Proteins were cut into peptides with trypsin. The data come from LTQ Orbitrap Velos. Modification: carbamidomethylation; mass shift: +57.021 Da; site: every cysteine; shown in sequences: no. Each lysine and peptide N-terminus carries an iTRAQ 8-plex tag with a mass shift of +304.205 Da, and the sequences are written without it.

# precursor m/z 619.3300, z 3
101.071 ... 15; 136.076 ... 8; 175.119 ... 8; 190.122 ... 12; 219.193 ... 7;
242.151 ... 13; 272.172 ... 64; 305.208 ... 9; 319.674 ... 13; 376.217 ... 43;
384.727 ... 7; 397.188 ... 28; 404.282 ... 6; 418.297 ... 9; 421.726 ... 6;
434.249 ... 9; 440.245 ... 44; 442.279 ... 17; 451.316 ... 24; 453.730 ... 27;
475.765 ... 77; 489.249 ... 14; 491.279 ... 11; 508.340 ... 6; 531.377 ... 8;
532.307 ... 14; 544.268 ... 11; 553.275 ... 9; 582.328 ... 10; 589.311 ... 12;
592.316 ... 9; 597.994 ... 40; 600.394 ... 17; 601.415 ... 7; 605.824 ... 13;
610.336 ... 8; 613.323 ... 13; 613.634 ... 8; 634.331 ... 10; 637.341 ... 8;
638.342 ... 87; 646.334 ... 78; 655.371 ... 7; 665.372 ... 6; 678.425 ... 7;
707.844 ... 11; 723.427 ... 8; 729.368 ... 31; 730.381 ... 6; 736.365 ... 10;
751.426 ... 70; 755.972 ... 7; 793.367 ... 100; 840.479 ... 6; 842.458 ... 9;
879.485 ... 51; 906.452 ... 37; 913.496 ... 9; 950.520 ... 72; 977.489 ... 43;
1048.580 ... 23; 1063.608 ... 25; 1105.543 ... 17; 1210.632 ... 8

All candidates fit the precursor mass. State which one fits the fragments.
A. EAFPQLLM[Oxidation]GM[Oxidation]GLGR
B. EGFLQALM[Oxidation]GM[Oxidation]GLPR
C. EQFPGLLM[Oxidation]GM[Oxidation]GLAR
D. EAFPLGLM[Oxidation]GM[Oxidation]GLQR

Best fit: B
The number of matched b and y ions is 2 for A, 21 for B, 2 for C and 2 for D.

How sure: firm
Fragment matches:
| m/z | ion |
|---|---|
| 175.119 | y1 |
| 272.172 | y2 |
| 442.279 | y4 |
| 589.311 | y5 |
| 646.334 | y6 |
| 793.367 | y7 |
| 397.188 | y7(2+) |
| 906.452 | y8 |
| 453.730 | y8(2+) |
| 977.489 | y9 |
| 489.249 | y9(2+) |
| 1105.543 | y10 |
| 553.275 | y10(2+) |
| 434.249 | b1 |
| 491.279 | b2 |
| 638.342 | b3 |
| 751.426 | b4 |
| 879.485 | b5 |
| 950.520 | b6 |
| 1063.608 | b7 |
| 1210.632 | b8 |
| 729.368 | y7-CH4SO |
| 842.458 | y8-CH4SO |
| 913.496 | y9-CH4SO |
| 597.994 | p-CH4SO(3+) |
| 613.323 | p-H2O(3+) |
| 242.151 | int. LQ |
| 101.071 | imm Q |